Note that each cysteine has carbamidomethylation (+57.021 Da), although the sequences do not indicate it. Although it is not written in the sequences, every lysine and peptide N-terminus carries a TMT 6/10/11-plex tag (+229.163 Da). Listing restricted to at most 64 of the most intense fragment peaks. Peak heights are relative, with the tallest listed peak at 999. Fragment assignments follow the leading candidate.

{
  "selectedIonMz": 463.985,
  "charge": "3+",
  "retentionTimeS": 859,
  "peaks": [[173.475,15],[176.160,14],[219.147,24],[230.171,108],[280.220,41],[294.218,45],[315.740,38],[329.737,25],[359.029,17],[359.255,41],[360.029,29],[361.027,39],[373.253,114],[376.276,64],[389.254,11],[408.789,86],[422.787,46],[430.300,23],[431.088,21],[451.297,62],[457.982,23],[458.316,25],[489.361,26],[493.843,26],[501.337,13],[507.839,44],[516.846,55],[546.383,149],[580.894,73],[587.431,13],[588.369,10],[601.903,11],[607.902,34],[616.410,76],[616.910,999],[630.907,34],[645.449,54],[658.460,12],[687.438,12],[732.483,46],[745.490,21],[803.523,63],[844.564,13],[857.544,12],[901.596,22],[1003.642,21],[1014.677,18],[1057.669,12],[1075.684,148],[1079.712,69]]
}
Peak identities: {"230.171": "cleaved tag", "294.218": "b_1++", "329.737": "b_2++", "373.253": "b_3++", "376.276": "y_1+", "422.787": "b_4++", "451.297": "b_5++", "457.982": "prec-H2O+++", "458.316": "prec-H2O+++ 13C", "489.361": "y_2+", "507.839": "b_6++", "546.383": "y_3+", "587.431": "b_1+", "645.449": "y_4+", "658.460": "b_2+", "732.483": "y_5+", "745.490": "b_3+", "803.523": "y_6+", "844.564": "b_4+", "901.596": "b_5+", "1014.677": "b_6+"}
Likeliest peptide: KASVGLK, 99%
Formula: C55[13C]12H119N12[15N]3O15 | Calculated monoisotopic mass: 1388.9324 Da | Share of listed intensity explained: 33% | Backbone bonds with an ion: 6 of 6 | Neutral mass: 1388.933 Da | Termini: one end was not made by the enzyme | Stretches of unproven order: none

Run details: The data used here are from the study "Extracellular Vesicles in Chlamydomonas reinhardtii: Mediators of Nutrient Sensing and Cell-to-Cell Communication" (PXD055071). Derived from Chlamydomonas reinhardtii. Sample details: material: extracellular vesicles from culture medium. Proteins were proteolysed with trypsin. Instrument and fragmentation method: Orbitrap Fusion, HCD.